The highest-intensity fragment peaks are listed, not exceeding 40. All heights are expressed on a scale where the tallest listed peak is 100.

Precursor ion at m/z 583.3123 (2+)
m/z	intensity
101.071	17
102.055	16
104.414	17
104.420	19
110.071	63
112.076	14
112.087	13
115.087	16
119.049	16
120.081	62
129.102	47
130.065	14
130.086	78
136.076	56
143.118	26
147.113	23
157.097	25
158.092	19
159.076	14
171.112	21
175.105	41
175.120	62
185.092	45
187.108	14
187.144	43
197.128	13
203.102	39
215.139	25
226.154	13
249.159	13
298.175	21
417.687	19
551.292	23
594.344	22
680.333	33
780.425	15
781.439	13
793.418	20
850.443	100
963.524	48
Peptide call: TTLGLEQTFR [almost certain]
Formula: C51H84N14O17 | Precursor mass error: -3.3 ppm | Intensity explained: 57% | Bond coverage: 6 of 9 | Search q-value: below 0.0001 | From protein: Filamentous hemagglutinin (fhaB, A0ABR4RJ02) | Taxon: Bordetella bronchiseptica
Matched peaks:
175.120: y1
551.292: y4
680.333: y5
793.418: y6
850.443: y7
963.524: y8
203.102: b2
158.092: y1-NH3
185.092: b2-H2O
298.175: b3-H2O
175.105: a2
143.118: int. LG-CO
171.112: int. LG
187.144: int. TL-CO
197.128: int. TL-H2O
215.139: int. TL
101.071: imm(Q)
102.055: imm(E)
112.087: imm(R-NH3)
120.081: imm(F)

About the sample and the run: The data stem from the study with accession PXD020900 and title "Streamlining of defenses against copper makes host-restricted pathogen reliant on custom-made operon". Source species: Bordetella bronchiseptica. Recorded for this sample: material: cells; medium: Stainer-Scholte medium. The digestion used trypsin. Instrument of acquisition: Q Exactive.